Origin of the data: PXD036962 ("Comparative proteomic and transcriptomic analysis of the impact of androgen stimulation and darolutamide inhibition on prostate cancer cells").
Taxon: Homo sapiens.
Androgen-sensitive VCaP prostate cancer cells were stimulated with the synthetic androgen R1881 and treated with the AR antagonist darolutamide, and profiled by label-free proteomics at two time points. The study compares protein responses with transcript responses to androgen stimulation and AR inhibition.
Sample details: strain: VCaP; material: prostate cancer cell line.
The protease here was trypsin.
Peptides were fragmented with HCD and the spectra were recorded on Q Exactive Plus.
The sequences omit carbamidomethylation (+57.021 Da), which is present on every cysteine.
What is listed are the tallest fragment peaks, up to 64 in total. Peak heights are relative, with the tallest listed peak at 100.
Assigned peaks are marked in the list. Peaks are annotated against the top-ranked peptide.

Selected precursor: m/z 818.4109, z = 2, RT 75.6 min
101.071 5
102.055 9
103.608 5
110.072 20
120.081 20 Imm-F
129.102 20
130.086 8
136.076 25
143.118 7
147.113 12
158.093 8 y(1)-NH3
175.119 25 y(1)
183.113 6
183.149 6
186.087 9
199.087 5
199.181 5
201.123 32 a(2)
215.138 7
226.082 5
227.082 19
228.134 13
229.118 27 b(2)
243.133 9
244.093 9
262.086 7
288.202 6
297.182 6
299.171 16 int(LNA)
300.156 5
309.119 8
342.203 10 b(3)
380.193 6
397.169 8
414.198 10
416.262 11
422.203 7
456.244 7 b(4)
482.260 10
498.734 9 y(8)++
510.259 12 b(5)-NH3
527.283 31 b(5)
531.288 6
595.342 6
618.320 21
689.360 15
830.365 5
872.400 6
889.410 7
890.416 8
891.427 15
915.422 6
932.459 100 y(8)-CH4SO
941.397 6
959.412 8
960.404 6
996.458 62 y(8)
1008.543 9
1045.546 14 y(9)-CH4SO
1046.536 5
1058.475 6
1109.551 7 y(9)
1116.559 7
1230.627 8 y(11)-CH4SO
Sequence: DLLNALPNM(ox)FTNTR
Probability: 0.90
Modified residues: oxidation on M9 | Calculated monoisotopic mass: 1634.8086 Da | Error: -0.9 ppm | Cleavages seen: 6 of 13 | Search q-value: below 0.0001 | Protein match: Protein transport protein Sec24B (SEC24B, O95487) | Protein positions: 771-784 | Organism: Homo sapiens